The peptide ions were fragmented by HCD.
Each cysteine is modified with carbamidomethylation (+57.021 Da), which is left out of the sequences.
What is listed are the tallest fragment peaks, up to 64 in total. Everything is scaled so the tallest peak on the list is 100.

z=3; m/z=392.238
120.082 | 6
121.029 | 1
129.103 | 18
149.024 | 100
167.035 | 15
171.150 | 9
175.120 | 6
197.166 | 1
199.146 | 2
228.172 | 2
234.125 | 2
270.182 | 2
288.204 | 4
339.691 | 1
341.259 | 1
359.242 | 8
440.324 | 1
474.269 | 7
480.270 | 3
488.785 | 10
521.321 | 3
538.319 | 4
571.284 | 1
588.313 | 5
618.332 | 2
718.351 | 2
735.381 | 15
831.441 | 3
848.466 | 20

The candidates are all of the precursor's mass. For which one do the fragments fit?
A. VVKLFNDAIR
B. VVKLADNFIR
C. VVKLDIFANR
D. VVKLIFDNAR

Select A (VVKLFNDAIR). Matching the b and y ions to the spectrum gives 11 for A, 8 for B, 7 for C and 7 for D.

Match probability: 0.99
Peak assignments: imm(F) (120.08), a2 (171.15), y1 (175.12), b2 (199.15), int(VK) (228.17), y2 (288.20), int(VKL) (341.26), y3 (359.24), b4 (440.32), y4 (474.27), y8-NH3 2+ (480.27), y8 2+ (488.79), y9 2+ (538.32), y5-NH3 (571.28), y5 (588.31), y6-NH3 (718.35), y6 (735.38), y7-NH3 (831.44), y7 (848.47)